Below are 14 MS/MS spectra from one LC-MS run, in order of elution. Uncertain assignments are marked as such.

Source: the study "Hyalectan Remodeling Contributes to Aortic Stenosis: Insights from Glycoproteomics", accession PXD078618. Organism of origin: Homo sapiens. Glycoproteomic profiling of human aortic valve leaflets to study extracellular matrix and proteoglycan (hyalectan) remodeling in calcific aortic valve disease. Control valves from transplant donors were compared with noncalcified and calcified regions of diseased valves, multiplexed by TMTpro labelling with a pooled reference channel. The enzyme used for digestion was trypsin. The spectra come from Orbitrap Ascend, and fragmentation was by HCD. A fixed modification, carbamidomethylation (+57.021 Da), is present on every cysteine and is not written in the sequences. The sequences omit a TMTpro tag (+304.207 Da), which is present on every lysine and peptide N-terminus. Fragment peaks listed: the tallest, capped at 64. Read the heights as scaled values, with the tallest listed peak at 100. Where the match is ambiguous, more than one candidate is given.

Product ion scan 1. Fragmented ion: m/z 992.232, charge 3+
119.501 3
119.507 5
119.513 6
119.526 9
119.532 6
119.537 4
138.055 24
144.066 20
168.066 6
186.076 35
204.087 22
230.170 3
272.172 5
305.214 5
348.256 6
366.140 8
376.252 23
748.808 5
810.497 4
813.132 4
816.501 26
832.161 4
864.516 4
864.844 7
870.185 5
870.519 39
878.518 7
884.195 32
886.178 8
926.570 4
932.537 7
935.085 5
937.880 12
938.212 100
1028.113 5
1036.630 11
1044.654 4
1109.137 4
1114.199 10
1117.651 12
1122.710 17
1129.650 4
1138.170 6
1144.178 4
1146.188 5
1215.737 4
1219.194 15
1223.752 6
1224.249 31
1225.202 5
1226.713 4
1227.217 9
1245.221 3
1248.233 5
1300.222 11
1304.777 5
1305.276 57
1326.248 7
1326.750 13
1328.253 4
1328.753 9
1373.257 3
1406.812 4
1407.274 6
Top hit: no confident match

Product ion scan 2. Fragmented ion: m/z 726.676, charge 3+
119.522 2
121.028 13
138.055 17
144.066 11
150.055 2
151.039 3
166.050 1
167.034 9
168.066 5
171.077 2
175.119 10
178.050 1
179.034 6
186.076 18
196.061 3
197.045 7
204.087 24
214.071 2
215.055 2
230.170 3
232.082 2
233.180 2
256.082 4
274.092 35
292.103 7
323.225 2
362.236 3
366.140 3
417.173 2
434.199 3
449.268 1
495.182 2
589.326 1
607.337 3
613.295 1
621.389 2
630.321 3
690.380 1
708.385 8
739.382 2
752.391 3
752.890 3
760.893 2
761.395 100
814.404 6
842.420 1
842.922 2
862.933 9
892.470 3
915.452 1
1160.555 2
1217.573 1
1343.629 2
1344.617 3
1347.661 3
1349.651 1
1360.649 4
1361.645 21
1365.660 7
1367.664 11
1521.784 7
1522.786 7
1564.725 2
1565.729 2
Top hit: GSGTTPSPVSGDR with O-linked sugar of composition HexNAc1Hex1NeuAc1 (+656.228 Da); the site is not settled [90%]
Annotated peaks: {"HexNAc fragment": 138.055, "HexNAc fragment": 144.066, "HexNAc-2H2O": 168.066, "y1": 175.119, "HexNAc-H2O": 186.076, "HexNAc": 204.087, "NeuAc-H2O": 274.092, "NeuAc": 292.103, "b1": 362.236, "HexHexNAc": 366.140, "y4-NH3": 417.173, "y4": 434.199, "b2": 449.268, "b4-H2O": 589.326, "b4": 607.337, "y6-NH3": 613.295, "y6": 630.321, "b5-H2O": 690.380, "b5": 708.385, "Y0++": 761.395, "y8": 814.404, "Y1++": 862.933, "b7": 892.470, "y9": 915.452, "y12": 1160.555, "b12": 1347.661, "Y0": 1521.784, "Y0 isotope": 1522.786}

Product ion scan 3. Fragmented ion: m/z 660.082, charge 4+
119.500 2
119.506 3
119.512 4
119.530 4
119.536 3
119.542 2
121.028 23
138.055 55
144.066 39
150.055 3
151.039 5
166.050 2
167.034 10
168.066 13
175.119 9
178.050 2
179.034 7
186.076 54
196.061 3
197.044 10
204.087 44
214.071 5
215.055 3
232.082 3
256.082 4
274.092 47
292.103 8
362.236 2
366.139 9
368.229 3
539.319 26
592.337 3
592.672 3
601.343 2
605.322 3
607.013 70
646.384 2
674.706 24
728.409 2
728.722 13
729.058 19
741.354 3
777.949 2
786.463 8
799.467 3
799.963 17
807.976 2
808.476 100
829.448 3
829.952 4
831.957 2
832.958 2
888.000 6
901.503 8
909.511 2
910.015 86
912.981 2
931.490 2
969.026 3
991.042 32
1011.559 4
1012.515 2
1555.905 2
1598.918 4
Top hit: no peptide assigned

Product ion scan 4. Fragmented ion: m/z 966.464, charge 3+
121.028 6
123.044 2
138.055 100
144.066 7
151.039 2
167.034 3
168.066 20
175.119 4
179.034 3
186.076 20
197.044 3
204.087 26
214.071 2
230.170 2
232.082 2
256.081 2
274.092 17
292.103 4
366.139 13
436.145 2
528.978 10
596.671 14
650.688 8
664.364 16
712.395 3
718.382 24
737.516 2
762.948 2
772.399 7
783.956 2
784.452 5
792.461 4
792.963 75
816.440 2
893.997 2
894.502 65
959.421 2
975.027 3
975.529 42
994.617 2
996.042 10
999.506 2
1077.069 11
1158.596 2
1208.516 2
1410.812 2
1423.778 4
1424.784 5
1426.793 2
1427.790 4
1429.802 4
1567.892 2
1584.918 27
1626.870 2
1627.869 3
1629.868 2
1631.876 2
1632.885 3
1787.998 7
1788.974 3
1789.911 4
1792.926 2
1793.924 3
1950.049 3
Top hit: no confident match

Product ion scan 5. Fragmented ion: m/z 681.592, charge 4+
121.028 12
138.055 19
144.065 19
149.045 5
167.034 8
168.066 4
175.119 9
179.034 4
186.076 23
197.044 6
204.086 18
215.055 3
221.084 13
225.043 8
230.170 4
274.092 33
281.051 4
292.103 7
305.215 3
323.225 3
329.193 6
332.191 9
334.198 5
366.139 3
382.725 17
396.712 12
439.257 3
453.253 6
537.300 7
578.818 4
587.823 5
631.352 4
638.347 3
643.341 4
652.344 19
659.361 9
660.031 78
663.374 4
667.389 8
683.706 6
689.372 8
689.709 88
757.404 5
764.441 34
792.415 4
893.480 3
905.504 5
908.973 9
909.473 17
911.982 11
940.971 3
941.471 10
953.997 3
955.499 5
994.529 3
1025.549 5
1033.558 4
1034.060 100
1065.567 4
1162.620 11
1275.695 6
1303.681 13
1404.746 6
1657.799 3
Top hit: RSDEIPATEPPQLPGR plus O-linked sugar of composition HexNAc1Hex1NeuAc1 (+656.228 Da), site not determined [90%]
Annotated peaks: {"HexNAc fragment": 138.055, "HexNAc fragment": 144.065, "HexNAc-2H2O": 168.066, "y1": 175.119, "HexNAc-H2O": 186.076, "HexNAc": 204.086, "NeuAc-H2O": 274.092, "NeuAc": 292.103, "whole tag": 305.215, "y3": 329.193, "b3++": 332.191, "y6++": 334.198, "HexHexNAc": 366.139, "y7++": 382.725, "b4++": 396.712, "b5++": 453.253, "b7++": 537.300, "b8-H2O++": 578.818, "b8++": 587.823, "b9-H2O++": 643.341, "b9++": 652.344, "b3": 663.374, "y6": 667.389, "Y0+++": 689.709, "Y1+++": 757.404, "y7": 764.441, "b4": 792.415, "y8": 893.480, "b5": 905.504, "y9": 994.529, "Y0++": 1034.060, "y10": 1065.567, "y11": 1162.620, "y12": 1275.695, "b9": 1303.681, "y13": 1404.746}

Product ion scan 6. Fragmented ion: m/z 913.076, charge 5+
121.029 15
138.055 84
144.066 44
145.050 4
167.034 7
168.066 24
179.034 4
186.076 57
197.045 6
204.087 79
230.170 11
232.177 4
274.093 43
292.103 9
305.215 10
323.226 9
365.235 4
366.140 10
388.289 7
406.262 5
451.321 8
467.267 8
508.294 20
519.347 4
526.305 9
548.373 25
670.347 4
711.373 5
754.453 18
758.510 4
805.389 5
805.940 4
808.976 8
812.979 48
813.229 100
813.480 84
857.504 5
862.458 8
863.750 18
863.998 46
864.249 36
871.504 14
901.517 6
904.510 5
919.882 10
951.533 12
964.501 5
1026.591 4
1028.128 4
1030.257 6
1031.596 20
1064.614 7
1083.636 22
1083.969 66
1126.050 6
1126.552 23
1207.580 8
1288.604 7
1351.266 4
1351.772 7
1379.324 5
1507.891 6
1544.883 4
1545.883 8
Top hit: TITTTEIMNKPEETAKPK, carrying O-linked sugar of composition HexNAc2Hex2NeuAc2 (+1312.455 Da) at an undetermined site [90%]
Annotated peaks: {"HexNAc fragment": 138.055, "HexNAc fragment": 144.066, "HexNAc-2H2O": 168.066, "HexNAc-H2O": 186.076, "HexNAc": 204.087, "NeuAc-H2O": 274.093, "NeuAc": 292.103, "whole tag": 305.215, "HexHexNAc": 366.140, "b1": 406.262, "y1": 451.321, "b2": 519.347, "y2": 548.373, "y8++": 754.453, "Y0++++": 812.979, "Y0++++ isotope": 813.229, "Y0++++ 2nd isotope": 813.480, "Y1++++": 863.750, "Y1++++ isotope": 863.998, "Y1++++ 2nd isotope": 864.249, "b10++": 871.504, "b6": 951.533, "b7": 1064.614, "Y0+++": 1083.636, "Y0+++ isotope": 1083.969, "b16++": 1351.266, "b16++ isotope": 1351.772, "y8": 1507.891}

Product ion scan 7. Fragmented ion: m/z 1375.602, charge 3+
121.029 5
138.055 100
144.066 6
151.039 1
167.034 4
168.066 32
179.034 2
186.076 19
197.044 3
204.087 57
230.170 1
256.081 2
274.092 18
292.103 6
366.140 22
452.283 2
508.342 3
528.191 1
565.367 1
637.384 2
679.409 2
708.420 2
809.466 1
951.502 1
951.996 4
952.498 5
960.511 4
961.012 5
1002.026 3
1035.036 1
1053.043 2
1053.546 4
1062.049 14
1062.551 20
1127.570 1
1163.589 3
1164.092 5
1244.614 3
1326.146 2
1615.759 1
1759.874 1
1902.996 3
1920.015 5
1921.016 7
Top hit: FLNN[Glycan:HexNAc4Hex5NeuAc2]GTCTAEGK [90%]
Chemical formula: C154[13C]14H272N24[15N]4O87S; Calculated monoisotopic mass: 4123.7792 Da; Matched intensity: 88%; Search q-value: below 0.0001; Organism: Homo sapiens
Annotated peaks: {"HexNAc fragment": 138.055, "HexNAc fragment": 144.066, "HexNAc-2H2O": 168.066, "HexNAc-H2O": 186.076, "HexNAc": 204.087, "NeuAc-H2O": 274.092, "NeuAc": 292.103, "HexHexNAc": 366.140, "b1": 452.283, "y2": 508.342, "Hex2HexNAc": 528.191, "b2": 565.367, "y3": 637.384, "b3": 679.409, "y4": 708.420, "y5": 809.466, "Y0++": 960.511, "Y0++ isotope": 961.012, "Y1++": 1062.049, "Y1++ isotope": 1062.551, "y8": 1127.570, "Y2++": 1163.589, "Y2++ isotope": 1164.092, "Y3++": 1244.614, "Y0": 1920.015, "Y0 isotope": 1921.016}

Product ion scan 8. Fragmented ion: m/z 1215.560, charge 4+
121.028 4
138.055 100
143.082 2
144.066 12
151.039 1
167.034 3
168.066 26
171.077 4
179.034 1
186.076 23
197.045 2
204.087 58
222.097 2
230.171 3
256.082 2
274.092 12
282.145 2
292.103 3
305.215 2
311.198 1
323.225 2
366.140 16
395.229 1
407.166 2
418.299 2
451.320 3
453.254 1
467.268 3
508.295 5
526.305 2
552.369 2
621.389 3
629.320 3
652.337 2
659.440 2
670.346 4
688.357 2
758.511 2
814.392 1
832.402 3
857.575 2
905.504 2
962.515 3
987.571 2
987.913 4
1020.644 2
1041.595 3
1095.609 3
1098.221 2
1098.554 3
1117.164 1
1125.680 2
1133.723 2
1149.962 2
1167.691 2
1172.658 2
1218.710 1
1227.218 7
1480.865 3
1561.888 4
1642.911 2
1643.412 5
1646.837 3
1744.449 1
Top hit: unknown

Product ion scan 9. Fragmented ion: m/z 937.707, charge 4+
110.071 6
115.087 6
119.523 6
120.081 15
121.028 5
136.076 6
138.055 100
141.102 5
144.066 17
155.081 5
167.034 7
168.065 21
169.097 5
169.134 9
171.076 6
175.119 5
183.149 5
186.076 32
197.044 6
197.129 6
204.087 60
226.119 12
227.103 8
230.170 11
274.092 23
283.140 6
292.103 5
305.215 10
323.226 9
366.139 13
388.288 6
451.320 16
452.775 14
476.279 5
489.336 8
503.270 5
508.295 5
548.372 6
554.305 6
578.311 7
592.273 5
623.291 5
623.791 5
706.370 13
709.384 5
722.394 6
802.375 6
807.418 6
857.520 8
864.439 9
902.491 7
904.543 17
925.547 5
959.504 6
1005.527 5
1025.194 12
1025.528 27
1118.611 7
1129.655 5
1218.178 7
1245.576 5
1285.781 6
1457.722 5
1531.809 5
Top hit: no confident match

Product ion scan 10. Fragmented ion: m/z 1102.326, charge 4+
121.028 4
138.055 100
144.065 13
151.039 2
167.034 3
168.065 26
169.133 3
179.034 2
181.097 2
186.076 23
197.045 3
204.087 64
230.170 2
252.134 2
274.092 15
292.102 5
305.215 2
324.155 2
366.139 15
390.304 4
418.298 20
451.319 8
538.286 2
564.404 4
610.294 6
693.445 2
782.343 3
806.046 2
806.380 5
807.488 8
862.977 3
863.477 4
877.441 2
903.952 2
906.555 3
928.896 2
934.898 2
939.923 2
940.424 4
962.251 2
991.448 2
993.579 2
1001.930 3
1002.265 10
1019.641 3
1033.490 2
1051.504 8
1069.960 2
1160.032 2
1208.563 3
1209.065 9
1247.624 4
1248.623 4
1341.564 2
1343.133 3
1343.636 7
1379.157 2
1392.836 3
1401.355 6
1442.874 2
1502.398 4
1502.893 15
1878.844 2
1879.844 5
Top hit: none found

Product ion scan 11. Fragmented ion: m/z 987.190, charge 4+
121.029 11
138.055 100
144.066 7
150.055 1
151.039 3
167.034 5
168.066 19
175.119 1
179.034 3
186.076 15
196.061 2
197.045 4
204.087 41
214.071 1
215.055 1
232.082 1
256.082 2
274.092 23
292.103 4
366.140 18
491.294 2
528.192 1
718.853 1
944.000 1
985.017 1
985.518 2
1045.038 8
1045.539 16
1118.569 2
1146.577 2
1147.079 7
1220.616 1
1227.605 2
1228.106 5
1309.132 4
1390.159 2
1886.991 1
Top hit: no reliable match

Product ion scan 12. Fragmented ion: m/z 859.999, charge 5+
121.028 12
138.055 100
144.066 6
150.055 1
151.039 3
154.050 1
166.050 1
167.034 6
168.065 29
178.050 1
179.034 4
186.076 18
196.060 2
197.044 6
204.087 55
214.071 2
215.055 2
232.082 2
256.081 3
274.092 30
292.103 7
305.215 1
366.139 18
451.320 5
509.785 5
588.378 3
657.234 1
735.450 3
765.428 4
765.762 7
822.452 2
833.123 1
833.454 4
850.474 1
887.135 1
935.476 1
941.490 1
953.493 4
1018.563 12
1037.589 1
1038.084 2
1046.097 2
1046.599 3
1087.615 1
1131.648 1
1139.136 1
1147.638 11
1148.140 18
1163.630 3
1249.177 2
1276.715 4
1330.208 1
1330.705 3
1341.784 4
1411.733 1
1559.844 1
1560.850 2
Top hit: N[Glycan:HexNAc4Hex5NeuAc2]LSMPLLPADFHK [90%]
Chemical formula: C168[13C]14H293N25[15N]4O85S; Calculated monoisotopic mass: 4294.9568 Da; Matched intensity: 84%; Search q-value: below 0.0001; Organism: Homo sapiens
Annotated peaks: {"HexNAc fragment": 138.055, "HexNAc fragment": 144.066, "HexNAc-2H2O": 168.065, "HexNAc-H2O": 186.076, "HexNAc": 204.087, "NeuAc-H2O": 274.092, "NeuAc": 292.103, "whole tag": 305.215, "HexHexNAc": 366.139, "y1": 451.320, "y6++": 509.785, "y2": 588.378, "HexHexNAcNeuAc": 657.234, "y3": 735.450, "Y1+++": 765.428, "Y1+++ isotope": 765.762, "Y2+++": 833.123, "y4-NH3": 833.454, "y4": 850.474, "Y3+++": 887.135, "y6": 1018.563, "Y0++": 1046.097, "Y0++ isotope": 1046.599, "y7": 1131.648, "Y1++": 1147.638, "Y1++ isotope": 1148.140, "Y2++": 1249.177, "Y3++": 1330.208, "Y3++ isotope": 1330.705, "y9": 1341.784, "y11": 1559.844, "y11 isotope": 1560.850}

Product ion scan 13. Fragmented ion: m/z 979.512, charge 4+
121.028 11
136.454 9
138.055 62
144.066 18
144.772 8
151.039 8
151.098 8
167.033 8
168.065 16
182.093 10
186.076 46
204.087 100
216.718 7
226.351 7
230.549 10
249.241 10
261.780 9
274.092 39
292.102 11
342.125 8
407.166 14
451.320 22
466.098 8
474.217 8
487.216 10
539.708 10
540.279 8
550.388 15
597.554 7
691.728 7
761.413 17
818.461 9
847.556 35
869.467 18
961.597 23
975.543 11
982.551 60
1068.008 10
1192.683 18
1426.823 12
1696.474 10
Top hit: unknown

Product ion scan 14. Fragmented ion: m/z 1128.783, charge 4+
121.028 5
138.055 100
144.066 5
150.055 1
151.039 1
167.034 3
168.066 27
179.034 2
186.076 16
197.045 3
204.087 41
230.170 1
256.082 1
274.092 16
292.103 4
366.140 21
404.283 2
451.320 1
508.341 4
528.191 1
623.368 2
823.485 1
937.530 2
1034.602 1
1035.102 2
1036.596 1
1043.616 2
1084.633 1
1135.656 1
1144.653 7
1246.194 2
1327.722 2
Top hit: VANLTFVVNSLDGK with an N-glycan of about 2426 Da, composition not settled, taking the precursor as the M+1 isotope peak [90%]
Annotated peaks: {"HexNAc fragment": 138.055, "HexNAc fragment": 144.066, "HexNAc-2H2O": 168.066, "HexNAc-H2O": 186.076, "HexNAc": 204.087, "HexHexNAc": 366.140, "b1": 404.283, "y1": 451.320, "y2": 508.341, "Hex2HexNAc": 528.191, "y3": 623.368, "y5": 823.485, "y6": 937.530, "y7": 1036.596, "y8": 1135.656, "Y1++": 1144.653, "Y2++": 1246.194}